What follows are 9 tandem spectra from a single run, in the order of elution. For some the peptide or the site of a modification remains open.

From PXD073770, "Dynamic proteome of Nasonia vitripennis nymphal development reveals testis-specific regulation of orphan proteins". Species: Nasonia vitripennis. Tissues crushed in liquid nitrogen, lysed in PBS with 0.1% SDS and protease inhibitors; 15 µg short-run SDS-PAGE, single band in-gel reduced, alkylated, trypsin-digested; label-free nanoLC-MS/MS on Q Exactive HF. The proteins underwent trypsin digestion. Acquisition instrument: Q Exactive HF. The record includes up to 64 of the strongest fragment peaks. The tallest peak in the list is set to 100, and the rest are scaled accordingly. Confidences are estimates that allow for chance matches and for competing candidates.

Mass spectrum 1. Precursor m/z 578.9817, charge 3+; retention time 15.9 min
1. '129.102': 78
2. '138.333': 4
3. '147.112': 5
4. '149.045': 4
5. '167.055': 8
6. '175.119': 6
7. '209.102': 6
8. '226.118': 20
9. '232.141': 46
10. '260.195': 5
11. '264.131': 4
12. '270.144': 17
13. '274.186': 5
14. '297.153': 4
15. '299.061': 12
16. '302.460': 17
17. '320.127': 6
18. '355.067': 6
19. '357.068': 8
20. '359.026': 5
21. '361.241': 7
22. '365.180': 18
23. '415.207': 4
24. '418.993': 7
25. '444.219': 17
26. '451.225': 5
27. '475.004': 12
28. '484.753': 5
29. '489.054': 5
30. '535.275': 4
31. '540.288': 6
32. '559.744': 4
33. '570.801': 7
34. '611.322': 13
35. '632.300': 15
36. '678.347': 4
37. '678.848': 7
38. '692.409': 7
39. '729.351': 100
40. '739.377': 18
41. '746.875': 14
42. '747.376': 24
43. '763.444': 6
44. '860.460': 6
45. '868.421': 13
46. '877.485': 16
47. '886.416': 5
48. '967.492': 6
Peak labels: no ion series assigned
Assignment: unassigned
A peptide near this m/z would explain some peaks: KIHAEIANKPSTPDGR, 3+, precursor 578.65. Ions: y1+ 175.12, y2+ 232.14, y4+ 444.22, y6+ 632.30, b6+ 692.41, y7+ 729.35, b7+ 763.44, b8+ 877.49

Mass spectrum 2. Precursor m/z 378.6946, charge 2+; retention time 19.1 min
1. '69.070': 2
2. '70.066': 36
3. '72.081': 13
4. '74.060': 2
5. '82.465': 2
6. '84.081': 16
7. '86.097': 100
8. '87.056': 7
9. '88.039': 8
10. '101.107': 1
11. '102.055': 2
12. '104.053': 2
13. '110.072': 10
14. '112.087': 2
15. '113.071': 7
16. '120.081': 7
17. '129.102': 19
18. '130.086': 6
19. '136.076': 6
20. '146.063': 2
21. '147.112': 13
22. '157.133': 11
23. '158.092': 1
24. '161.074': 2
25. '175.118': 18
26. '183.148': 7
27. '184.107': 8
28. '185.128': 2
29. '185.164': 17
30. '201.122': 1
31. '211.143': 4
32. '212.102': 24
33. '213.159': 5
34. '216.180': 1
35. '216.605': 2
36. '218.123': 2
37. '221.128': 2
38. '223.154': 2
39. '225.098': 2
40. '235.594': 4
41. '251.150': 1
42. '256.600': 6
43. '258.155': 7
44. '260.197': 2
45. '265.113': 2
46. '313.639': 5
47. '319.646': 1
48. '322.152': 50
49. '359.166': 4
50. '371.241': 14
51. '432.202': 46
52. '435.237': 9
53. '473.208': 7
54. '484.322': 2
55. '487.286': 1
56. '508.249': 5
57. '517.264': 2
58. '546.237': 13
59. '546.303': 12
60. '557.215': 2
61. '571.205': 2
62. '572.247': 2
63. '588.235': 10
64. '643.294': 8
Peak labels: no ion series assigned
Assignment: none found

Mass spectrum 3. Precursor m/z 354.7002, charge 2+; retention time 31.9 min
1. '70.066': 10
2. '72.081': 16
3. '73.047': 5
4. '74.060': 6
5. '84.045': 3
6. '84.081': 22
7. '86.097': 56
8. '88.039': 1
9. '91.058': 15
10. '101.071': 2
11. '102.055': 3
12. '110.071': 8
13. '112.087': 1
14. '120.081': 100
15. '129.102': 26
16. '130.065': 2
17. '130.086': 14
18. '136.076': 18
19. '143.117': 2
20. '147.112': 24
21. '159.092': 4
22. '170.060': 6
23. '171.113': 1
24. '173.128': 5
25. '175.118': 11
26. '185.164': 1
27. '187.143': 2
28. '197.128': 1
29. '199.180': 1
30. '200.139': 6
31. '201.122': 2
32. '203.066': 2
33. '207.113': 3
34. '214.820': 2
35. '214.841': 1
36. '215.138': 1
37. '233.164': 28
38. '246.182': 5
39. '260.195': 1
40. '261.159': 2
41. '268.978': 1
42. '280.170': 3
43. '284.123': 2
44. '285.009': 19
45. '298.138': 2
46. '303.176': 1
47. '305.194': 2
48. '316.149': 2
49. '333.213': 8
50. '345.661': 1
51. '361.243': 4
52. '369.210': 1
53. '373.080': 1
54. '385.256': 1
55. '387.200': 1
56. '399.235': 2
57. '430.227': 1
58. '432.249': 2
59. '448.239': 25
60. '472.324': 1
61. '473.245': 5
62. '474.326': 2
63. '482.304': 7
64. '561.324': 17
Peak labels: no ion series assigned
Assignment: not identified

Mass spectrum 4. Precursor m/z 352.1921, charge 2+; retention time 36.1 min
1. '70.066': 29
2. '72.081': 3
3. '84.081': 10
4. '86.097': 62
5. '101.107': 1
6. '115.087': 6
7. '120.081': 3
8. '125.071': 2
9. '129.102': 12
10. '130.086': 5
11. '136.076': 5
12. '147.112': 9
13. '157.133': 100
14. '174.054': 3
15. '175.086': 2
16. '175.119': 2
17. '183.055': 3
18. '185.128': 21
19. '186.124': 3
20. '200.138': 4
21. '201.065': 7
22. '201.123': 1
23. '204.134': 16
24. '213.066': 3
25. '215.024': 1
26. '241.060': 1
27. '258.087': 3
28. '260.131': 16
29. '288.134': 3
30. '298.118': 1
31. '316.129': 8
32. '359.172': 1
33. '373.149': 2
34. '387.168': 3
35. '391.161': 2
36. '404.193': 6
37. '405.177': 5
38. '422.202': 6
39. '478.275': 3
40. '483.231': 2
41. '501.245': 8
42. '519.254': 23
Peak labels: no ion series assigned
Assignment: unknown

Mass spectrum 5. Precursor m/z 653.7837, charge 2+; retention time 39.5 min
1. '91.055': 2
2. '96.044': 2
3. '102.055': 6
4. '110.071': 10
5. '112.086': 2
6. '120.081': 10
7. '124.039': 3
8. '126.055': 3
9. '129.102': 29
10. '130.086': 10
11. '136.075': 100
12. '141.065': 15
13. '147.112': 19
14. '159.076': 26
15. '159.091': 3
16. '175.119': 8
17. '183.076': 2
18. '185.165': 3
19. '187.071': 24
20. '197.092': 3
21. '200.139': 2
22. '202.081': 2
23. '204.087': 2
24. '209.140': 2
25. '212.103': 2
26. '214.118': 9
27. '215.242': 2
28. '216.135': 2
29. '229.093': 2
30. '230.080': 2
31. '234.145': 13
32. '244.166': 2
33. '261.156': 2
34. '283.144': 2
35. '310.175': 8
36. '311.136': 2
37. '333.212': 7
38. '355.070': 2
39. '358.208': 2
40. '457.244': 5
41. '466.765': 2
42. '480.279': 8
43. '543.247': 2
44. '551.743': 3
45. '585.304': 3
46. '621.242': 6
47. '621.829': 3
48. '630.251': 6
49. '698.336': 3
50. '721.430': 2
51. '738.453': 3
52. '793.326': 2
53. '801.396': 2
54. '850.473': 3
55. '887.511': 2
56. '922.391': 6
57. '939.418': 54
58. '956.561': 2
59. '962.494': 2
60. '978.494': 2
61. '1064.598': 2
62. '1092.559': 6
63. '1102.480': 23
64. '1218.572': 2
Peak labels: no ion series assigned
Assignment: unknown

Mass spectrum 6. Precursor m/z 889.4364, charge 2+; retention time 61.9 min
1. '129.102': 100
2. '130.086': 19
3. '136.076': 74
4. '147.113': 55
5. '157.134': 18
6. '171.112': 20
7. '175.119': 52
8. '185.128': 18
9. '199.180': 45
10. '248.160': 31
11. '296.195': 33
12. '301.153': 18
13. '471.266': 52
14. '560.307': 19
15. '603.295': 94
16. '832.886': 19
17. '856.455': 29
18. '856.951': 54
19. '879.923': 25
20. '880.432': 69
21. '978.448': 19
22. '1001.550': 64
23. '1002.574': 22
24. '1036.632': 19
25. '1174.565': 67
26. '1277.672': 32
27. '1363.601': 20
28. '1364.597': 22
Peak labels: no ion series assigned
Assignment: no confident match

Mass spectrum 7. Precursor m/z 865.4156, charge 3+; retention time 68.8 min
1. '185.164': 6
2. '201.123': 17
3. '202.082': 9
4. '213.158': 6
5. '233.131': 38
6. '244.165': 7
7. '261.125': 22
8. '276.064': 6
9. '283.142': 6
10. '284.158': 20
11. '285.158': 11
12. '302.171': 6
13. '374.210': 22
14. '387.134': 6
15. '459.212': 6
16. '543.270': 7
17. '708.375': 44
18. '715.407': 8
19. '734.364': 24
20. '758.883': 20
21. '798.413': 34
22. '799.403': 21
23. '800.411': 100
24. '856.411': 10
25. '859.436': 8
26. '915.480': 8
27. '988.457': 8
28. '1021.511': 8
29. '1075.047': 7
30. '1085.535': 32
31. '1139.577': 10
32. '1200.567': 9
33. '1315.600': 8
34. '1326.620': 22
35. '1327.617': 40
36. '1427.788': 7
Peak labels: no ion series assigned
Assignment: not identified

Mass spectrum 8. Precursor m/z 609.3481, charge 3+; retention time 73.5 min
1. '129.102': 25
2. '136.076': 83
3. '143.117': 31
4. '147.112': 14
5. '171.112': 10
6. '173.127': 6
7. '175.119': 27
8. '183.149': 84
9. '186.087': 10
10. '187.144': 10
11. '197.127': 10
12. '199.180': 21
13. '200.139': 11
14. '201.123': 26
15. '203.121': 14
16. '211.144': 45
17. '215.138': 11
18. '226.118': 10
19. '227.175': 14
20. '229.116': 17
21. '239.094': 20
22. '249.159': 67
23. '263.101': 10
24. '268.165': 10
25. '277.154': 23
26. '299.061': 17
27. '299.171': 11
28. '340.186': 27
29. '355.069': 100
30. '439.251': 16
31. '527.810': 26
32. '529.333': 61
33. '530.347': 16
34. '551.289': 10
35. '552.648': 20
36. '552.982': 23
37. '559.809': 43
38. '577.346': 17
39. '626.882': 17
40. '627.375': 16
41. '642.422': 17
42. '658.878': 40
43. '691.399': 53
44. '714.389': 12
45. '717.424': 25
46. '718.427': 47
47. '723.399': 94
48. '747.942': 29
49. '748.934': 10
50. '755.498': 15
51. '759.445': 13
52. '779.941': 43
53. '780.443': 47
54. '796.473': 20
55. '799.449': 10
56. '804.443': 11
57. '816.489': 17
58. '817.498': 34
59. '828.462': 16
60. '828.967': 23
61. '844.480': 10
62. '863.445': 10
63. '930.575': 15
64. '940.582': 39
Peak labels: {"y1+": 175.12, "y9++": 559.81, "y11++": 658.88, "y12++": 723.40, "y13++": 779.94, "y14++": 828.46, "y14+++": 552.65, "b2+": 171.11, "b3+": 268.17, "y9-CH4SO++": 527.81, "y11-CH4SO++": 626.88, "y12-CH4SO++": 691.40, "y12-H2O++": 714.39, "y13-CH4SO++": 747.94, "y14-CH4SO++": 796.47, "a2+": 143.12, "internal-PLE": 340.19, "internal-PLEV": 439.25, "Imm-Y": 136.08, "y14+++ isotope": 552.98, "y13++ isotope": 780.44, "y14++ isotope": 828.97}
Assignment: GLPLEVVPM(+15.99)AYVPIRR (moderate, 80%)
Probable second peptide in the scan: YLGQLIPAITK, 2+, precursor 608.87. Ions: y1+ 147.11, b2+ 277.15, y5+ 529.33, y6+ 642.42, y7+ 755.50, y9+ 940.58

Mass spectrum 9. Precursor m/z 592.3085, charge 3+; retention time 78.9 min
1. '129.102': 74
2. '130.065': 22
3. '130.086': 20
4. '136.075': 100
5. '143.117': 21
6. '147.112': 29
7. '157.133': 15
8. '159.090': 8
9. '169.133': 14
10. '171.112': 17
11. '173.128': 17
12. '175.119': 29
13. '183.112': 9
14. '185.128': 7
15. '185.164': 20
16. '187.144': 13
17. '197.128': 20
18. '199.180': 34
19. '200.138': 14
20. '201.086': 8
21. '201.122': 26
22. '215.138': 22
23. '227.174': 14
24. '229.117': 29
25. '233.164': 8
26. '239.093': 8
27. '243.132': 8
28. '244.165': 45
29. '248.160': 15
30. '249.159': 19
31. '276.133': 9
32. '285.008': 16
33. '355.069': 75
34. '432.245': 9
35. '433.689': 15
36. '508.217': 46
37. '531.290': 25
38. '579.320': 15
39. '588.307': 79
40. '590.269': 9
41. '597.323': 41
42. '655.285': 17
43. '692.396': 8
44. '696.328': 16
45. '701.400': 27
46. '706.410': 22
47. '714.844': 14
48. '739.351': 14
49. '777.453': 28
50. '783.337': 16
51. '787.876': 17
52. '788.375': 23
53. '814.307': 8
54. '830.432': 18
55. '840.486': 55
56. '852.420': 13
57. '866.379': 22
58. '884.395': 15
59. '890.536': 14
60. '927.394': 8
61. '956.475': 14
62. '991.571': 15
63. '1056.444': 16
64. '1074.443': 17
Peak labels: no ion series assigned
Assignment: no peptide assigned